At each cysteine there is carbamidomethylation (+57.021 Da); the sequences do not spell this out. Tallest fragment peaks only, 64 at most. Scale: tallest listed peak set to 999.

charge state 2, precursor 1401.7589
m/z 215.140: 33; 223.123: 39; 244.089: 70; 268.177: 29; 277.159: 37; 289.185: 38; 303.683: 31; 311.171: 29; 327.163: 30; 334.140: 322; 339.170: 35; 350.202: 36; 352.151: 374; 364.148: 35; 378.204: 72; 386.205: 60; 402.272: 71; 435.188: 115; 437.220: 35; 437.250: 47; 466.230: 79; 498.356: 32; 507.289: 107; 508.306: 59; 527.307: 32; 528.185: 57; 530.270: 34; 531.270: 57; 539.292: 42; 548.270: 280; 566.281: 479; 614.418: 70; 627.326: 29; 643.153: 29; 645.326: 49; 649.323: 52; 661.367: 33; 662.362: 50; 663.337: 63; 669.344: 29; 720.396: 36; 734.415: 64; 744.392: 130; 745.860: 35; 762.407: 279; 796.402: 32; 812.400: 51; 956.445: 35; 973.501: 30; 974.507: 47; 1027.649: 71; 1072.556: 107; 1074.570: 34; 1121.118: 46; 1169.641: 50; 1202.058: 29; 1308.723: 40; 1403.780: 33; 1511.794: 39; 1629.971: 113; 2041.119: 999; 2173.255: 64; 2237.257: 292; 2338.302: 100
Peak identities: y3 at 289.185 | y4 at 402.272 | y6 at 614.418 | y10 at 1027.649 | y21 at 2041.119 | y23 at 2237.257 | y24 at 2338.302 | y24^2 at 1169.641 | b3 at 352.151 | b5 at 566.281 | b6 at 663.337 | b7 at 762.407 | b10 at 973.501 | b11 at 1072.556 | y23-CH4SO at 2173.255 | b3-H2O at 334.140 | b5-H2O at 548.270 | b6-H2O at 645.326 | b7-H2O at 744.392 | int IT at 215.140 | int VPGG at 311.171 | int YIT at 378.204 | int PVPGGV at 507.289
Call: TSYITPVPGGVGPMTVAM(ox)LVSNVLLAAK
Match probability: 60%
Could also be: TSYITPVPGGVGPM(ox)TVAMLVSNVLLAAK (confidence 30%)
Measured neutral mass: 2801.503 Da

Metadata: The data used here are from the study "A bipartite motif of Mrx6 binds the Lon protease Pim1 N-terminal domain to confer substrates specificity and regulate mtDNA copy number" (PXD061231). Sampled organism(s): Saccharomyces cerevisiae. Conditions of this sample: material: mitochondria. For digestion, trypsin was used. The instrument used was impact II. Fragment m/z values are singly charged equivalents where a charge could be assigned, and as recorded otherwise.